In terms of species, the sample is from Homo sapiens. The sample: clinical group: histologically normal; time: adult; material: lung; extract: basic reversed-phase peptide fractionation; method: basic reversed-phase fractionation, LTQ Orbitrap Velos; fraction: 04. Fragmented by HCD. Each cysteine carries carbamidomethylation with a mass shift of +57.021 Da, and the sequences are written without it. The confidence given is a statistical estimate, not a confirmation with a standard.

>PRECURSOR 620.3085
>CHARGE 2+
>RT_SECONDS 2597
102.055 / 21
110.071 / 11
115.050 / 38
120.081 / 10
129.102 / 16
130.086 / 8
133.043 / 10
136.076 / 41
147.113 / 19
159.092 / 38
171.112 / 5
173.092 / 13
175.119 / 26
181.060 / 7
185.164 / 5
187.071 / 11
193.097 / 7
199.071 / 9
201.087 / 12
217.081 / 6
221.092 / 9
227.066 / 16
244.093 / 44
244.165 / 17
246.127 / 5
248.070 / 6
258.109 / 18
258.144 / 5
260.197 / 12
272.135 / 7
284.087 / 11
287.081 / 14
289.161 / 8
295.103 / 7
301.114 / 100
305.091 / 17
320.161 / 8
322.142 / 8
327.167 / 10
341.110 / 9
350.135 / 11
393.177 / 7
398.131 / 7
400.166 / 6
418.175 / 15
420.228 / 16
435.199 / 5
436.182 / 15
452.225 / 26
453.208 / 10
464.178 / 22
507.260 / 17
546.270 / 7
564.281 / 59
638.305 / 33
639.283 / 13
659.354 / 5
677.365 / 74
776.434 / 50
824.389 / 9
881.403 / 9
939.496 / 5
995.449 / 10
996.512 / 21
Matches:
- [Carbamyl]-AEGYVIGSCIK (confidence 99%)
Mass error: +4.8 ppm | Order not fixed by the main ion series: none
Fragment ions:
| m/z | ion |
|---|---|
| 102.055 | E immonium |
| 115.050 | b1 |
| 129.102 | y1-H2O |
| 130.086 | y1-NH3 |
| 133.043 | C(cam) immonium |
| 136.076 | Y immonium |
| 147.113 | y1 |
| 171.112 | internal IG |
| 187.071 | internal EG |
| 193.097 | internal GY-CO |
| 221.092 | internal GY |
| 244.093 | b2 |
| 248.070 | internal SC |
| 258.144 | internal IGS |
| 260.197 | y2 |
| 287.081 | internal GSC-H2O |
| 301.114 | b3 |
| 305.091 | internal GSC |
| 320.161 | internal GYV |
| 350.135 | internal EGY |
| 418.175 | internal IGSC |
| 420.228 | y3 |
| 436.182 | a4 |
| 464.178 | b4 |
| 507.260 | y4 |
| 546.270 | y5-H2O |
| 564.281 | y5 |
| 659.354 | y6-H2O |
| 677.365 | y6 |
| 776.434 | y7 |
| 939.496 | y8 |
| 996.512 | y9 |